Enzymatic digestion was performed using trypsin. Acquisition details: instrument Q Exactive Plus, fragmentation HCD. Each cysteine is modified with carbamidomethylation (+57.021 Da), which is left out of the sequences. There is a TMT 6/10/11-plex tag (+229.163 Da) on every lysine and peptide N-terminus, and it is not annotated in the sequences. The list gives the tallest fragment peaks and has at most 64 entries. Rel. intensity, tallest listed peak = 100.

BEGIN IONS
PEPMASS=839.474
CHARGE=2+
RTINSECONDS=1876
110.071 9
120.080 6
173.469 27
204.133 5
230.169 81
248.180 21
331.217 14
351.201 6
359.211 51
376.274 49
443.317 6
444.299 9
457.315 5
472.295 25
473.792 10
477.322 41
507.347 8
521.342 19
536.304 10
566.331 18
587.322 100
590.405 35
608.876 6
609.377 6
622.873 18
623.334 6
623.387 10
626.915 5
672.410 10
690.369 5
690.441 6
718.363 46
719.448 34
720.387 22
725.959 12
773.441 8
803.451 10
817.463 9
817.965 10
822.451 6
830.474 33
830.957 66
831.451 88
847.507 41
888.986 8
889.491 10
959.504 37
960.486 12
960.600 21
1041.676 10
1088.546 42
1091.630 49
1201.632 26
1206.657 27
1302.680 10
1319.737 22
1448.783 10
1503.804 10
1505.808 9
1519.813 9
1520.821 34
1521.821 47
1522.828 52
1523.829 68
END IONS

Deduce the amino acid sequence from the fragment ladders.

Precursor record: m/z 839.474 | charge 2+ | neutral mass 1676.933 Da.

For the y series, read from the C-terminus and start from water plus a proton (19.018):
y1 376.274: +357.256 = K(+229.16)
y2 477.322: +101.048 = T
y3 590.405: +113.083 = L/I
y4 719.448: +129.043 = E
y5 847.507: +128.059 = Q
y7 1091.630: +244.123 = possibly F + P, or L/I + M
y8 1206.657: +115.027 = D
y9 1319.737: +113.080 = L/I
From the last y ion to the whole peptide (MH+): 358.20 = E with the terminal +229.16

b ions in order from the N-terminus, measured from a proton (1.007):
b1 359.211: +358.204 = E with the terminal +229.16
b2 472.295: +113.084 = L/I
b3 587.322: +115.027 = D
b4 718.363: +131.041 = M
b5 831.451: +113.088 = L/I
b6 959.504: +128.053 = Q
b7 1088.546: +129.042 = E
b8 1201.632: +113.086 = L/I
b9 1302.680: +101.048 = T
Subtracting water and the last b ion from MH+: 357.25 = K(+229.16)

This spectrum was matched to EIDMLQELTK, which has a computed mass of 1676.942 Da. These steps cannot tell L from I.

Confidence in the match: almost certain, 99%
Matched peaks: 230.169 intact tag, 331.217 a1, 359.211 b1, 376.274 y1, 444.299 a2, 472.295 b2, 477.322 y2, 587.322 b3, 590.405 y3, 690.369 a4, 718.363 b4, 719.448 y4, 803.451 a5, 830.474 precursor-H2O++, 830.957 precursor-NH3++, 831.451 b5, 847.507 y5, 959.504 b6, 1088.546 b7, 1091.630 y7, 1201.632 b8, 1206.657 y8, 1302.680 b9, 1319.737 y9